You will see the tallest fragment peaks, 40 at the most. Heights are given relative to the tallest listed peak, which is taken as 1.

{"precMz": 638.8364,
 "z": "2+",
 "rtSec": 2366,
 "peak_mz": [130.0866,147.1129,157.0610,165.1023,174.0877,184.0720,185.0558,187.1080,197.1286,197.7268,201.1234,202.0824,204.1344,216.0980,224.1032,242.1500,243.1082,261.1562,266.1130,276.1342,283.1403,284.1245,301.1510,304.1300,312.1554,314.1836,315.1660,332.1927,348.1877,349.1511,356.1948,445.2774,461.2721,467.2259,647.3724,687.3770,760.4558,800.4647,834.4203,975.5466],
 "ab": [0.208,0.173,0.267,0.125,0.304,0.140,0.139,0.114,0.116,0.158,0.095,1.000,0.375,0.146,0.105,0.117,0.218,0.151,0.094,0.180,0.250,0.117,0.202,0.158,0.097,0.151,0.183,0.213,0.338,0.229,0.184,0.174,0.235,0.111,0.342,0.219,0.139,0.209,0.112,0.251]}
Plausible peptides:
#1 SNFQLNQLQGK - confident, 99%
Mods: none
Calculated mass: 1275.6571 Da
Mass error: +0.9 ppm
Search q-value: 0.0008
Order not shown by the fragments: S1-N2, N6-Q7
Ion assignments: 147.1129 is y1, 204.1344 is y2, 332.1927 is y3, 445.2774 is y4, 687.3770 is y6, 800.4647 is y7, 202.0824 is b2, 349.1511 is b3, 130.0866 is y1-17, 187.1080 is y2-17, 314.1836 is y3-18, 315.1660 is y3-17, 184.0720 is b2-18, 185.0558 is b2-17, 174.0877 is a2, 242.1500 is internal QL, 243.1082 is internal NQ, 276.1342 is internal FQ, 356.1948 is internal QLN

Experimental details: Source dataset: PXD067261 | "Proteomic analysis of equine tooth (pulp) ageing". The sample was sourced from Equus caballus. The protease here was trypsin. Spectra were acquired on Q Exactive HF.